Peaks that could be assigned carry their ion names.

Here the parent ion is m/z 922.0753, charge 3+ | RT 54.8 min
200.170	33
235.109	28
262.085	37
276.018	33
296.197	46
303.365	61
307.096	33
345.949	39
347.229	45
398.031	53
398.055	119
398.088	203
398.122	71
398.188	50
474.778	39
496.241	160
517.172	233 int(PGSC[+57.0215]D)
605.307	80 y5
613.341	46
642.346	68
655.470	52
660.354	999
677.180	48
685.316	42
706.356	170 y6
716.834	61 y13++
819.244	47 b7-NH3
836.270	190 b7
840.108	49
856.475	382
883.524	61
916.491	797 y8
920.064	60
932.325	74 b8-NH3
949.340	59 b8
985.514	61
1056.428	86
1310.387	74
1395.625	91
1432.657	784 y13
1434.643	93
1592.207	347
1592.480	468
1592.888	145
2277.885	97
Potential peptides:
- QC[+57.0215]EC[+57.0215]SGNIAVNVPGSC[+57.0215]DPITGQC[+57.0215]LK [0.90]
PTMs: carbamidomethylation on C2, carbamidomethylation on C4, carbamidomethylation on C16 and carbamidomethylation on C23; Calculated monoisotopic mass: 2763.2085 Da; Precursor error: -1.6 ppm; Bonds covered: 6 of 24; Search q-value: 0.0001; Observed mass: 2763.204 Da; Residues whose order the peaks leave open: Q1-N7, A9-V12, P13-D17, P18-I19, G21-K25

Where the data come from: The sample under study is from Schistosoma mansoni. Digestion: trypsin. The mass spectrometer was Q Exactive HF.